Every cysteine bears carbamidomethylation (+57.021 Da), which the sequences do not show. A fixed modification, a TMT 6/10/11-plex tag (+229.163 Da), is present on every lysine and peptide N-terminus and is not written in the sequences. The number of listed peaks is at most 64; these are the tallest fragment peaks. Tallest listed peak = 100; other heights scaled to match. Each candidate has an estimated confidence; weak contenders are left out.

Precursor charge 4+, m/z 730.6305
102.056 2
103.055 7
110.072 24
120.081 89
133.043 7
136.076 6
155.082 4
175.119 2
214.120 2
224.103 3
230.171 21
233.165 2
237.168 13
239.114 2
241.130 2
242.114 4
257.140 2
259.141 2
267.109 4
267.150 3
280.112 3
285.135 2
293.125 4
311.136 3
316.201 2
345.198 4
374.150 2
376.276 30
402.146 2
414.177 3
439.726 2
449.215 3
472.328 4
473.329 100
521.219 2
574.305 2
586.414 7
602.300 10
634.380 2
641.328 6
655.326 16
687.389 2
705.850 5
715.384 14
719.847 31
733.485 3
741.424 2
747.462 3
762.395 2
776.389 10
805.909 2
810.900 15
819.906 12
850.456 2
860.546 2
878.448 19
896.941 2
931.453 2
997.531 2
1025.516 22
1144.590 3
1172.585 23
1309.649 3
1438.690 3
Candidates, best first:
* DQELYFFHELSPGSCFFLPK: near certain
Mods: only the fixed ones
Monoisotopic mass: 2918.4719 Da
Explained intensity: 88%
Bond coverage: 15 of 19
From protein: Threonine--tRNA ligase 1, cytoplasmic (Tars1, Q9D0R2)
Protein positions: 328-347
Observed mass: 2918.493 Da
Residues the ladder does not order: Q2-E3, P12-G13, S14-F16
Labelled peaks: [(102.06, "immonium E"), (110.07, "immonium H"), (120.08, "immonium F"), (133.04, "immonium C(cam)"), (136.08, "immonium Y"), (155.08, "int. PG"), (224.10, "int. SPG-18"), (230.17, "tag ion"), (237.17, "y2(2+)"), (239.11, "int. HE-28"), (242.11, "int. SPG"), (257.14, "int. FH-28"), (267.11, "int. HE"), (285.14, "int. FH"), (345.20, "b1"), (376.28, "y1"), (402.15, "int. PGSC"), (414.18, "int. FHE"), (473.33, "y2"), (574.31, "a3"), (586.41, "y3"), (602.30, "b3"), (655.33, "b8(2+)"), (687.39, "a4"), (715.38, "b4"), (719.85, "b9(2+)"), (733.49, "y4"), (776.39, "b10(2+)"), (810.90, "b11-18(2+)"), (819.91, "b11(2+)"), (850.46, "a5"), (878.45, "b5"), (896.94, "b13(2+)"), (931.45, "b14-18(2+)"), (1025.52, "b6"), (1144.59, "a7"), (1172.59, "b7"), (1309.65, "b8"), (1438.69, "b9")]

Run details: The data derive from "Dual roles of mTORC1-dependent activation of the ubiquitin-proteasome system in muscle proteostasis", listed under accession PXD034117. Species sampled: Mus musculus. Gastrocnemius or tibialis anterior lysed in SDC, trypsin digested, TMT 10-plex labeled, high-pH fractionated into 12 fractions; nanoLC (EASY-nLC 1000, C18, 90 min gradient) on Q Exactive HF, HCD. Recorded for this sample: material: skeletal muscle. The proteins underwent trypsin digestion. Run on Q Exactive HF.